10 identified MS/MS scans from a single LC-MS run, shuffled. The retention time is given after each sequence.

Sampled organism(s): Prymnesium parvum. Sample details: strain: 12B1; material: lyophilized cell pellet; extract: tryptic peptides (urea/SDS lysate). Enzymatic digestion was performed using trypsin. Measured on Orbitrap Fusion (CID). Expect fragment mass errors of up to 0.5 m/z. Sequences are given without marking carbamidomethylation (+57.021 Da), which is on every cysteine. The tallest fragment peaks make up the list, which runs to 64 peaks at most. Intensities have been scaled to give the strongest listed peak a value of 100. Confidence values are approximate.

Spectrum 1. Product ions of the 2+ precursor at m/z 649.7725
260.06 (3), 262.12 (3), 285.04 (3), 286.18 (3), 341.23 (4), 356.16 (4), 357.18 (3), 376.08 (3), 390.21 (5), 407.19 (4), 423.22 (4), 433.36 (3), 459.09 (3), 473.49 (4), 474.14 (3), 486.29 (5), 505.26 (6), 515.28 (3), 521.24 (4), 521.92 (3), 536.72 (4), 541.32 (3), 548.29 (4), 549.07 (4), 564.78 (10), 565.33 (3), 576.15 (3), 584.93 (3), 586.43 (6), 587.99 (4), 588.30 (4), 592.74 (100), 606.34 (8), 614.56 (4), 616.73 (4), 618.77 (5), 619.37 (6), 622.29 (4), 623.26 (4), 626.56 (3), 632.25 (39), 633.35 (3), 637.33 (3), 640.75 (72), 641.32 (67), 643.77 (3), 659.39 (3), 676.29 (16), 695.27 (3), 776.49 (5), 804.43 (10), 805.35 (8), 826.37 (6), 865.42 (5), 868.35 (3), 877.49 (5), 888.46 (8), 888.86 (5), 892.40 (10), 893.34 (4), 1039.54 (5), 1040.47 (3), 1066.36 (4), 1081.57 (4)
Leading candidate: QMFSEGNGGESR (confidence 99%)
What each peak is:
262.12,y2
505.26,y5
619.37,y6
676.29,y7
805.35,y8
892.40,y9
1039.54,y10
260.06,b2
407.19,b3
659.39,y7-NH3
390.21,b3-NH3
606.34,b5-NH3
640.75,p-H2O(2+)
893.34,y9 isotope
1040.47,y10 isotope
tR = 33.9 min

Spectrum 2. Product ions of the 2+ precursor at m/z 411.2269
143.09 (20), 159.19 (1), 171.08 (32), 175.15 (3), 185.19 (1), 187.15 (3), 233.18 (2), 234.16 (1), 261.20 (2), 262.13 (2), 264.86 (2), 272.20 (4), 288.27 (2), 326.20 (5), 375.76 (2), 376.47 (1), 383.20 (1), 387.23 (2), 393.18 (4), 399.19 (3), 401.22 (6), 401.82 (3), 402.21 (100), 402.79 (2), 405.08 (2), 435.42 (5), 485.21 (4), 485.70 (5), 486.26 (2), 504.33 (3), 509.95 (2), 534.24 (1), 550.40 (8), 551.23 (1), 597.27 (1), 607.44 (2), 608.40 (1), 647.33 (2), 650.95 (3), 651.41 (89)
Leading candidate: AVTDFIR (confidence 99%)
What each peak is:
175.15,y1
288.27,y2
435.42,y3
550.40,y4
651.41,y5
326.20,y5(2+)
171.08,b2
272.20,b3
387.23,b4
647.33,b6
143.09,a2
402.21,p-H2O(2+)
551.23,y4 isotope
tR = 62.6 min

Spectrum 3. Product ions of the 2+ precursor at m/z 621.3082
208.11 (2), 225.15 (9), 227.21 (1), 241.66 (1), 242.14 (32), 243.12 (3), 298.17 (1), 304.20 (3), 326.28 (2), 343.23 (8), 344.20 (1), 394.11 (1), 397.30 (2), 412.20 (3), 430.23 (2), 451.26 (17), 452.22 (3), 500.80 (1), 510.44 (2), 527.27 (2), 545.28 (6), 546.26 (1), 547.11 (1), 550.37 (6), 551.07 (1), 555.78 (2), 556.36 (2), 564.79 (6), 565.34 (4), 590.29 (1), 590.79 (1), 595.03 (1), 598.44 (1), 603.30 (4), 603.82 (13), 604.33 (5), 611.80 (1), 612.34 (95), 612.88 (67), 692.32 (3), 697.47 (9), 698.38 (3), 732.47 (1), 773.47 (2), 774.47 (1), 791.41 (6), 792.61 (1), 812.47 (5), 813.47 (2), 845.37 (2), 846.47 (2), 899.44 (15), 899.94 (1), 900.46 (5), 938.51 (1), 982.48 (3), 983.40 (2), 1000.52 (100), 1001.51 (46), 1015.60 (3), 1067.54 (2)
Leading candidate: IQTSDFVFER (confidence 99%)
What each peak is:
304.20,y2
451.26,y3
550.37,y4
697.47,y5
812.47,y6
899.44,y7
1000.52,y8
564.79,y9(2+)
242.14,b2
343.23,b3
545.28,b5
692.32,b6
791.41,b7
938.51,b8
1067.54,b9
982.48,y8-H2O
555.78,y9-H2O(2+)
225.15,b2-NH3
326.28,b3-NH3
412.20,b4-H2O
773.47,b7-H2O
612.34,p-H2O(2+)
452.22,y3 isotope
546.26,b5 isotope
698.38,y5 isotope
813.47,y6 isotope
983.40,y8-H2O isotope
1001.51,y8 isotope
tR = 80.3 min

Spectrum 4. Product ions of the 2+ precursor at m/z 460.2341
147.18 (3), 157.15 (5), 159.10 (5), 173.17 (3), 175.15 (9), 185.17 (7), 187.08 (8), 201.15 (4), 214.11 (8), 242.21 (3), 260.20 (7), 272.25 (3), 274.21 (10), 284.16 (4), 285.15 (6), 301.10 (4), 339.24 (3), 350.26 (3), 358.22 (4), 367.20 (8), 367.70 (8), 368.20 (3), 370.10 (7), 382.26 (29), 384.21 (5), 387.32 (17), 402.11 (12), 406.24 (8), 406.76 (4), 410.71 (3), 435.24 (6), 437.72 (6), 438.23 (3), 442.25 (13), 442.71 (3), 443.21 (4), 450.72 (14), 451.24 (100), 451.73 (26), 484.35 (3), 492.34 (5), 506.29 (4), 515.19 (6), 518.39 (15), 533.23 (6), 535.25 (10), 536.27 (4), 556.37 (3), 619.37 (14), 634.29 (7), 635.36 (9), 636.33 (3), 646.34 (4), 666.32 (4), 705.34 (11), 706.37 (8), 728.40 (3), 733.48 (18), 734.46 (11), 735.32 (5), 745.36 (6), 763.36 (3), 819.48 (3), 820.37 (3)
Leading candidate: DANTMLVR (confidence 99%)
What each peak is:
175.15,y1
274.21,y2
387.32,y3
518.39,y4
619.37,y5
733.48,y6
367.20,y6(2+)
187.08,b2
301.10,b3
402.11,b4
533.23,b5
646.34,b6
745.36,b7
157.15,y1-H2O
284.16,b3-NH3
384.21,b4-H2O
515.19,b5-H2O
728.40,b7-NH3
159.10,a2
451.24,p-H2O(2+)
734.46,y6 isotope
tR = 43.0 min

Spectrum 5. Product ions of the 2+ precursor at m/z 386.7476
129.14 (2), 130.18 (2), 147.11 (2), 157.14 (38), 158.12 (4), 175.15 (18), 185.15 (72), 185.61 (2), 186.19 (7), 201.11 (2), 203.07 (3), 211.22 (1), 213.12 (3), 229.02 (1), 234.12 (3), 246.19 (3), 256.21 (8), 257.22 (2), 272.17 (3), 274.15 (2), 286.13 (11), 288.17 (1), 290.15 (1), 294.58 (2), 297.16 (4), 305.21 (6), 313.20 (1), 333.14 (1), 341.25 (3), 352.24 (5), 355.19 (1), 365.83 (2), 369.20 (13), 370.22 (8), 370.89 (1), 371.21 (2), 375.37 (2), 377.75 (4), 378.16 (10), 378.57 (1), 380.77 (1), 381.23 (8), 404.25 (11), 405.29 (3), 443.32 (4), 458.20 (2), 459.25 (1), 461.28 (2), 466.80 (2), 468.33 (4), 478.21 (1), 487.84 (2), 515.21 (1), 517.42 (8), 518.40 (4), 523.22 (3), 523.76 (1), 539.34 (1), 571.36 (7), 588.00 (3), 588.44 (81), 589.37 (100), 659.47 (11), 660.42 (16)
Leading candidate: LAALVASK (confidence 99%)
What each peak is:
147.11,y1
234.12,y2
305.21,y3
404.25,y4
517.42,y5
588.44,y6
659.47,y7
185.15,b2
256.21,b3
369.20,b4
468.33,b5
129.14,y1-H2O
571.36,y6-NH3
157.14,a2
341.25,a4
405.29,y4 isotope
tR = 33.3 min

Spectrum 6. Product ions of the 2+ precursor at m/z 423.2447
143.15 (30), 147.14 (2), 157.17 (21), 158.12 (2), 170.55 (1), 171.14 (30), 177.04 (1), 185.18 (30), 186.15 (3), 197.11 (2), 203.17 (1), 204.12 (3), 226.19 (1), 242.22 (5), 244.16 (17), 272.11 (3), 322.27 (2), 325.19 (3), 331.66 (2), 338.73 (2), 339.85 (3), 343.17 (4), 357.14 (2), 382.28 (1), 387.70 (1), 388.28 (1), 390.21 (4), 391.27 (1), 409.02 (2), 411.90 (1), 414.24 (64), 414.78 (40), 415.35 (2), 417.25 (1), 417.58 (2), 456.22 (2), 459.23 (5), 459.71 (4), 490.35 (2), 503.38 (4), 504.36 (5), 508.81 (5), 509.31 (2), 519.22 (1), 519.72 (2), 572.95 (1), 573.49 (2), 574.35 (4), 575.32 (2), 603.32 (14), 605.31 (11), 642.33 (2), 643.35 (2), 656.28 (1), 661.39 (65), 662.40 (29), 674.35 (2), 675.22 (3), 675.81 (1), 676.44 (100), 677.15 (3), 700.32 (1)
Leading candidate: ALSALWGK (confidence 99%)
What each peak is:
204.12,y2
390.21,y3
503.38,y4
574.35,y5
661.39,y6
185.18,b2
272.11,b3
343.17,b4
456.22,b5
325.19,b4-H2O
157.17,a2
244.16,a3
414.24,p-H2O(2+)
391.27,y3 isotope
575.32,y5 isotope
662.40,y6 isotope
tR = 74.6 min

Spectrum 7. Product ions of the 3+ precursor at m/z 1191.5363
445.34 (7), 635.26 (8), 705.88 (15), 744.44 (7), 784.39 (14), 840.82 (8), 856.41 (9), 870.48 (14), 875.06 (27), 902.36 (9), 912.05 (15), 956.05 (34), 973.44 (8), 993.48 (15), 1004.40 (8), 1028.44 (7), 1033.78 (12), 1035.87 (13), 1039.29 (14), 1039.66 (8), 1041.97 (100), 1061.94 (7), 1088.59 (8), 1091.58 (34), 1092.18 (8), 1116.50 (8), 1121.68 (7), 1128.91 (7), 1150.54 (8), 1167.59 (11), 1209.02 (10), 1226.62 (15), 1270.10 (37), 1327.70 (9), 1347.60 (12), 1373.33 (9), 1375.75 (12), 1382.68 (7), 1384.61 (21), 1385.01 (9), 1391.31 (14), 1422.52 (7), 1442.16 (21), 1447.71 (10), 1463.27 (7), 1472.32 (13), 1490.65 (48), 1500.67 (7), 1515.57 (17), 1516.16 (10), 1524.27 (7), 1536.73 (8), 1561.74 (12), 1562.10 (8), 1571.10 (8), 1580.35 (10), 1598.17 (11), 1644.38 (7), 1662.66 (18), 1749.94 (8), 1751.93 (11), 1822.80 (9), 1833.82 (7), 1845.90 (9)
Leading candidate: GIDQEFDGGDSGGGVVGDGNTDLQDQHNSATLGALR (confidence 99%)
What each peak is:
1039.66,y10
1167.59,y11
705.88,y13(2+)
870.48,y16(2+)
956.05,y18(2+)
1041.97,y20(2+)
1091.58,y21(2+)
1226.62,y25(2+)
1270.10,y26(2+)
1327.70,y27(2+)
1442.16,y30(2+)
1515.57,y31(2+)
1580.35,y32(2+)
1644.38,y33(2+)
1490.65,b16
1662.66,b18
1833.82,b20
1472.32,b30(2+)
1150.54,y11-NH3
1375.75,y29-H2O(2+)
1463.27,b30-H2O(2+)
902.36,b9-NH3 or y9
1347.60,y28-NH3(2+) or y28-H2O(2+)
1385.01,y29(2+) or b28-NH3(2+)
tR = 87.5 min

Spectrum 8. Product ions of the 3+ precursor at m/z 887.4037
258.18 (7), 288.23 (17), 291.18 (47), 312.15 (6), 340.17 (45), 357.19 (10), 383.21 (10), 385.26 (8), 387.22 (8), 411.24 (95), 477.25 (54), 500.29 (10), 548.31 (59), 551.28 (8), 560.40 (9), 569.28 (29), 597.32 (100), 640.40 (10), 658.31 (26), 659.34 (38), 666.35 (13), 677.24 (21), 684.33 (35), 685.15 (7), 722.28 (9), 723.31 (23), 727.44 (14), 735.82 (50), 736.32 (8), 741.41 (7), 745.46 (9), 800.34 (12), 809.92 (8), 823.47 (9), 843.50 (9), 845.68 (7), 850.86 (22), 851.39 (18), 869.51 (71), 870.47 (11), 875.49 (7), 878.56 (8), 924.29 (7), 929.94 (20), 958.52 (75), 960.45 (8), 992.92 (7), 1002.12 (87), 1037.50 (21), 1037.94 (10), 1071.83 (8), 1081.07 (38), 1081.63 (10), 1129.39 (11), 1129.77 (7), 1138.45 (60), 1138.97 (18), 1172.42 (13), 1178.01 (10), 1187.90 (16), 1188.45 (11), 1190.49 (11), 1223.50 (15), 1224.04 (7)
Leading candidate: LTAVDSASGSATEPCVTHDASEADIR (confidence 99%)
What each peak is:
288.23,y2
735.82,y13(2+)
800.34,y14(2+)
850.86,y15(2+)
929.94,y17(2+)
958.52,y18(2+)
1002.12,y19(2+)
1037.50,y20(2+)
1081.07,y21(2+)
1138.45,y22(2+)
1187.90,y23(2+)
1223.50,y24(2+)
500.29,b5
658.31,b7
745.46,b8
960.45,b11
1190.49,b13
992.92,y19-H2O(2+)
569.28,b6-H2O
640.40,b7-H2O
1178.01,b24-H2O(2+)
258.18,a3
357.19,a4
1129.39,b23(2+) or y22-H2O(2+)
tR = 63.9 min

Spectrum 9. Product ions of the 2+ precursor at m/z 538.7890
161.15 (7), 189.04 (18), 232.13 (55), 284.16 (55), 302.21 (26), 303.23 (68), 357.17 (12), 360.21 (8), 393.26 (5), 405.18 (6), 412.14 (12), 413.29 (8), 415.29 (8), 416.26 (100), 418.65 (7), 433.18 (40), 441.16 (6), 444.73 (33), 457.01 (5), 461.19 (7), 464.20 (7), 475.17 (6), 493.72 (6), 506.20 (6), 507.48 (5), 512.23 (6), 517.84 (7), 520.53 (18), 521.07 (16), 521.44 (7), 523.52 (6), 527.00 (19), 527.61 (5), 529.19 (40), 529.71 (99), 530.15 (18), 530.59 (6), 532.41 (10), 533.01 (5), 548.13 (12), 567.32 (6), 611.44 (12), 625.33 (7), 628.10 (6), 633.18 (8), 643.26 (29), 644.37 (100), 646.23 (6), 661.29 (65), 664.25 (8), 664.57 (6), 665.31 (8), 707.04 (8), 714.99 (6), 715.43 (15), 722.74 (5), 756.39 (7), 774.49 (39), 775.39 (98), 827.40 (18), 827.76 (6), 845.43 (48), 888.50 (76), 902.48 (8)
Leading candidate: STLMDIIAGR (confidence 99%)
What each peak is:
232.13,y2
303.23,y3
416.26,y4
529.19,y5
644.37,y6
775.39,y7
888.50,y8
444.73,y8(2+)
189.04,b2
302.21,b3
433.18,b4
548.13,b5
661.29,b6
774.49,b7
845.43,b8
902.48,b9
512.23,y5-NH3
284.16,b3-H2O
415.29,b4-H2O
643.26,b6-H2O
756.39,b7-H2O
827.40,b8-H2O
161.15,a2
405.18,a4
529.71,p-H2O(2+)
tR = 101.0 min

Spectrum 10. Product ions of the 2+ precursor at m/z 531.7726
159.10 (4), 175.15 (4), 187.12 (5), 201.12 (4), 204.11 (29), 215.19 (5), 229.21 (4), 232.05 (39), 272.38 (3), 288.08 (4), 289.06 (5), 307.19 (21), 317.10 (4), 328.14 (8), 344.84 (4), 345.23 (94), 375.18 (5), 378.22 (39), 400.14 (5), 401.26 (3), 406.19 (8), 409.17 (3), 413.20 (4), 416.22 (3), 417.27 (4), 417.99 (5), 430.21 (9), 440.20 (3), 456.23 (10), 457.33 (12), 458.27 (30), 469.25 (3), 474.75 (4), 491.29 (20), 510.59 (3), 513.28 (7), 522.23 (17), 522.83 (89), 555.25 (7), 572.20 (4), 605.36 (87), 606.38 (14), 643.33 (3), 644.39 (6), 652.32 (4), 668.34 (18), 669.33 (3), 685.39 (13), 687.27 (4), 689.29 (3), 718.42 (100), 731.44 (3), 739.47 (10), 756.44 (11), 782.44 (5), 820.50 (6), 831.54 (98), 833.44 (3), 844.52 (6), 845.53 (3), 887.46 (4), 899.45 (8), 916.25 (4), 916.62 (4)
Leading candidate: CALLNIACK (confidence 99%)
What each peak is:
307.19,y2
378.22,y3
491.29,y4
605.36,y5
718.42,y6
831.54,y7
232.05,b2
345.23,b3
458.27,b4
685.39,b6
756.44,b7
440.20,b4-H2O
555.25,b5-NH3
668.34,b6-NH3
739.47,b7-NH3
899.45,b8-NH3
204.11,a2
522.83,p-H2O(2+)
606.38,y5 isotope
669.33,b6-NH3 isotope
tR = 66.2 min